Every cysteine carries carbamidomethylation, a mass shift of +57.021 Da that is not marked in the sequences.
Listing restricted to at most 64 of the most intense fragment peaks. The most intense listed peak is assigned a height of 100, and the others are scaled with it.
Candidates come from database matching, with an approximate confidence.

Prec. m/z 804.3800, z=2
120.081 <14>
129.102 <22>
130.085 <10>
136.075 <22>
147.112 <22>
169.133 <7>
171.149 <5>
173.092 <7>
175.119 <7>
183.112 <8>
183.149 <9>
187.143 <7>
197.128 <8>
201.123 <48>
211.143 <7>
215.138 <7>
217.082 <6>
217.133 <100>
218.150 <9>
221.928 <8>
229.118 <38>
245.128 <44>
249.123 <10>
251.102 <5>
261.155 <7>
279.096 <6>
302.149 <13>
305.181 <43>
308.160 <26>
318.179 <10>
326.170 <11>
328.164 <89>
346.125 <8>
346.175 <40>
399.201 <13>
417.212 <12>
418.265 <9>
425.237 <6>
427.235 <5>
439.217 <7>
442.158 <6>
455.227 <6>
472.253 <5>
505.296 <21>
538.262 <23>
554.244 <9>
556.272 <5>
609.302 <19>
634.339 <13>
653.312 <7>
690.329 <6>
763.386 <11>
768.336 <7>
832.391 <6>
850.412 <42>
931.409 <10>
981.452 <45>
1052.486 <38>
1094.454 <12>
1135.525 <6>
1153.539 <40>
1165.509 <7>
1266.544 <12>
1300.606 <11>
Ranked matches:
#1 [-17.0265]-QVPFTAMSEESISAK | 99%
Formula: C70H110N16O25S; Calculated monoisotopic mass: 1606.7549 Da; Explained intensity: 76%; Protein: DNA mismatch repair protein Msh2 (Msh2, P43247); Residues the ladder does not order: Q1-P3
Fragment matches: [(120.081, "imm(F)"), (129.102, "y1-H2O"), (130.085, "y1-NH3"), (147.112, "y1"), (169.133, "internal-VP-CO"), (173.092, "internal-TA"), (183.112, "a2"), (197.128, "internal-VP"), (201.123, "y2-NH3"), (217.082, "internal-SE"), (217.133, "internal-PF-CO"), (218.150, "y2"), (245.128, "internal-PF"), (249.123, "internal-FT"), (305.181, "y3"), (308.160, "b3"), (328.164, "internal-PFT-H2O"), (346.125, "internal-SEE"), (346.175, "internal-PFT"), (417.212, "internal-PFTA"), (418.265, "y4"), (427.235, "a4"), (455.227, "b4"), (505.296, "y5"), (538.262, "b5-H2O"), (556.272, "b5"), (609.302, "b6-H2O"), (634.339, "y6"), (690.329, "y13-H2O²⁺"), (763.386, "y7"), (850.412, "y8"), (981.452, "y9"), (1052.486, "y10"), (1135.525, "y11-H2O"), (1153.539, "y11"), (1300.606, "y12")]

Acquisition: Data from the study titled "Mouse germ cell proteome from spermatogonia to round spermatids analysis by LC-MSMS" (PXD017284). The sample analysed here came from Mus musculus. Proteins were subjected to digestion with trypsin. Data were collected with HCD fragmentation on Q Exactive HF.